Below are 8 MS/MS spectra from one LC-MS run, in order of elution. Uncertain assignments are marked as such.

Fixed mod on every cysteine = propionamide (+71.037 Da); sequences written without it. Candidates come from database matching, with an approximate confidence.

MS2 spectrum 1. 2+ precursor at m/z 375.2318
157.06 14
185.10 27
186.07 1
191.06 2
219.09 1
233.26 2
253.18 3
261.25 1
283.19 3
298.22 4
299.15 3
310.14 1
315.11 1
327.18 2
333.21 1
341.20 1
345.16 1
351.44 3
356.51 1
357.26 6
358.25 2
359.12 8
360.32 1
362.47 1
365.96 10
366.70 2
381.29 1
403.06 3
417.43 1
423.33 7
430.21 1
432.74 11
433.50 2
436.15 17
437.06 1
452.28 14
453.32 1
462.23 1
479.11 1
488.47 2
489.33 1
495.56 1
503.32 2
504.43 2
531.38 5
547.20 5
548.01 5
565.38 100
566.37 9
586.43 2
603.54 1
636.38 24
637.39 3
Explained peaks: 157.06 [a2], 185.10 [b2], 283.19 [y5 2+], 298.22 [b3], 452.28 [y4], 453.32 [y4 M+1], 565.38 [y5], 566.37 [y5 M+1], 636.38 [y6], 637.39 [y6 M+1]
Sequence: IALAYAK
Conf.: medium
Alternative assignments: none in contention

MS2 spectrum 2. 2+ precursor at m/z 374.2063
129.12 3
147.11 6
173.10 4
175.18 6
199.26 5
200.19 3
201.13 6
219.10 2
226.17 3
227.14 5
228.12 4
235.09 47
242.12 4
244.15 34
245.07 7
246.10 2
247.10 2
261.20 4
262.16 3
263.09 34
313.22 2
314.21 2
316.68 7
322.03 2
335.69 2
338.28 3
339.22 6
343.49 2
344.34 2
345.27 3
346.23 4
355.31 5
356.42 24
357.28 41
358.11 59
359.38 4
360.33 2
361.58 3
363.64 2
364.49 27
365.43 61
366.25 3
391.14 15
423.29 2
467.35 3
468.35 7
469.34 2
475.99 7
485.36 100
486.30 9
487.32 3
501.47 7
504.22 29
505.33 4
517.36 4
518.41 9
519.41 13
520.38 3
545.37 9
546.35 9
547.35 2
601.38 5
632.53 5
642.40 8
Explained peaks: 129.12 [y1-H2O], 147.11 [y1], 173.10 [b2], 226.17 [b3-H2O], 244.15 [b3], 339.22 [b4-H2O], 357.28 [b4], 365.43 [parent-H2O 2+], 391.14 [y3], 504.22 [y4], 505.33 [y4 M+1], 601.38 [b6]
Sequence: DGAIIMK
Conf.: medium
Alternative assignments: none in contention

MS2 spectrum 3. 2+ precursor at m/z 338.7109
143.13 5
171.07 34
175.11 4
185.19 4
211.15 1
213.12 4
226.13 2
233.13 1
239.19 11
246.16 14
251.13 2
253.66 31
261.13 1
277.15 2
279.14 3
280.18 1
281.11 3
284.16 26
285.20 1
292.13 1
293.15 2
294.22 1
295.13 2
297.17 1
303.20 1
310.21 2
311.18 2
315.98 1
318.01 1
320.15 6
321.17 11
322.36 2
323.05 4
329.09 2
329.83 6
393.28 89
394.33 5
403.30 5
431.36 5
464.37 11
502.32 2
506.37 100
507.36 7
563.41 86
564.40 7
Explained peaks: nothing assigned
Sequence: unidentified

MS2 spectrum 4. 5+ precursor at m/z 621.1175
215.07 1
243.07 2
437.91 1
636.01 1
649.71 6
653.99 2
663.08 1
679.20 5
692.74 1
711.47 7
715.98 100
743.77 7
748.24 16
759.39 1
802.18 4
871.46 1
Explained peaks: 649.71 [y18 3+], 802.18 [y23 3+]
Sequence: LEFTAHGASIEGPDKSTVYSHPEGVVVFK
Conf.: medium
Alternative assignments: none in contention

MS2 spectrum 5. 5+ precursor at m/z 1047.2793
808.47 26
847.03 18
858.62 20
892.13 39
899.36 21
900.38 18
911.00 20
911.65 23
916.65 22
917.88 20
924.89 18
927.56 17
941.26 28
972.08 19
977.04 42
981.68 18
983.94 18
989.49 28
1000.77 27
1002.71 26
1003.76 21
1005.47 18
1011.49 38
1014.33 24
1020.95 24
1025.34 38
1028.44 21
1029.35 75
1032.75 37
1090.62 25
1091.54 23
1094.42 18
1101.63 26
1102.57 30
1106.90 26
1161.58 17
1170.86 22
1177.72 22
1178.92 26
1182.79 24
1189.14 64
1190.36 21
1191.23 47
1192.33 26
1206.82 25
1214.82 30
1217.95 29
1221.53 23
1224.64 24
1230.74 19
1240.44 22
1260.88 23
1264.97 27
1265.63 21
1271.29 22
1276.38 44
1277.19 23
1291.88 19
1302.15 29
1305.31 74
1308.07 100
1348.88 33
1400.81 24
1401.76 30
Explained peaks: nothing assigned
Sequence: none found

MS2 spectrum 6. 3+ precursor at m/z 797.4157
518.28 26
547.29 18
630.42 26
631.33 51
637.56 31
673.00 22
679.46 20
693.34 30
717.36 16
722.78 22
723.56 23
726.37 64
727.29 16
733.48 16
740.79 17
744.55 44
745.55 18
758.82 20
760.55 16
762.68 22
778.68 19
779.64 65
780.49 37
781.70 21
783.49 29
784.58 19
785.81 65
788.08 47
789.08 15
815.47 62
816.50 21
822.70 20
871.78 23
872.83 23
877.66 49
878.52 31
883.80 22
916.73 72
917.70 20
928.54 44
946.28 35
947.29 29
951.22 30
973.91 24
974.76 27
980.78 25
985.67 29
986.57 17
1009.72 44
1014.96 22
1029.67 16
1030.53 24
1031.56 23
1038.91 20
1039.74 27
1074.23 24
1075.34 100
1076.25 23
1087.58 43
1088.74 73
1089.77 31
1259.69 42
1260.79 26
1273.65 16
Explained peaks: 518.28 [y4], 630.42 [y11 2+], 631.33 [y5], 679.46 [b13-H2O 2+], 717.36 [y20 3+], 722.78 [y13 2+ or b14-H2O 2+], 744.55 [y6], 745.55 [y6 M+1], 815.47 [y7], 816.50 [y7 M+1], 822.70 [y15 2+], 916.73 [y17 2+], 928.54 [y8], 973.91 [y18 2+], 985.67 [b19-H2O 2+], 1009.72 [y19 2+], 1075.34 [y20 2+], 1259.69 [y11], 1260.79 [y11 M+1]
Sequence: QLMADSTAQGKPFSLALIDIDR
Conf.: high
Alternative assignments: none in contention
Modified residues: none
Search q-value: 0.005

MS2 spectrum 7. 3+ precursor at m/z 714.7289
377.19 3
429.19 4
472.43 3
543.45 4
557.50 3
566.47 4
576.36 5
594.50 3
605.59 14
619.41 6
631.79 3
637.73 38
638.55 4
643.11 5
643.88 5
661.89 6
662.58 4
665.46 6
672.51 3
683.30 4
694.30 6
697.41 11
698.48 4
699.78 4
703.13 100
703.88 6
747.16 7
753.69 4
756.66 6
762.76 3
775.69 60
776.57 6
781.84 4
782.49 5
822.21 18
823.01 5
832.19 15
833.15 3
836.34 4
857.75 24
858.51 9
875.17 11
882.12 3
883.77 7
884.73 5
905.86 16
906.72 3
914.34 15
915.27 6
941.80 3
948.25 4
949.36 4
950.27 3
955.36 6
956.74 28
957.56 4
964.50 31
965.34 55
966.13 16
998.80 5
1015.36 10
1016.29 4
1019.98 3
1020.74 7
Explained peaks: 429.19 [b4], 822.21 [y15 2+], 857.75 [y16 2+], 914.34 [y17 2+ or b17 2+], 956.74 [y9], 957.56 [y9 M+1], 964.50 [y18 2+], 1015.36 [y19 2+]
Sequence: ITTLAMLEIAEDKVELGAPK
Conf.: medium
Alternative assignments: none in contention

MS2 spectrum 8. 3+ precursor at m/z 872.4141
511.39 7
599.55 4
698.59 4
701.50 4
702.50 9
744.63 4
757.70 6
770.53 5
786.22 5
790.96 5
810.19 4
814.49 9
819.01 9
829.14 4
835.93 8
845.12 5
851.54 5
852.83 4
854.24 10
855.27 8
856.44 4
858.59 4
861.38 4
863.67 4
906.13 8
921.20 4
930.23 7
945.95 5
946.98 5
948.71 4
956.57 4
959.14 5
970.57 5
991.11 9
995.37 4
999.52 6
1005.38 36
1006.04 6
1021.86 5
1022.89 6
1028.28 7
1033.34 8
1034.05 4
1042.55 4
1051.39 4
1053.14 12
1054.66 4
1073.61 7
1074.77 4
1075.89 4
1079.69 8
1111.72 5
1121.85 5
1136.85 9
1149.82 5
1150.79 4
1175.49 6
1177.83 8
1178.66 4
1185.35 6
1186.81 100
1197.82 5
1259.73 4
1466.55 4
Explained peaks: 511.39 [y5], 770.53 [b7], 1053.14 [b18 2+], 1136.85 [b20 2+], 1175.49 [b10], 1186.81 [b21 2+], 1466.55 [b13]
Sequence: AVQNVEEEEFSGFTDFFQPAVPK
Conf.: low
Alternative assignments: none in contention

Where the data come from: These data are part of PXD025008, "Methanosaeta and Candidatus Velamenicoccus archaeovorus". Differential ultracentrifugation (10 000 S and 100 S), protein extraction, SDS-PAGE with 10 slices per lane, in-gel trypsin digestion, C18 ZipTip cleanup, Easy-nLC II nano-HPLC with LTQ Orbitrap Velos MS/MS. The sample: run type: fraction series; organism: Methanosaeta and Candidatus Velamenicoccus archaeovorus (enrichment culture); material: cells; medium: methanogenic medium with limonene as carbon source; extract: 10 000 S pellet (10kS cells); fraction: gel slice 10. The protease here was trypsin. Spectra were acquired by CID fragmentation; the instrument was LTQ Orbitrap Velos. Expect fragment mass errors of up to 0.5 m/z.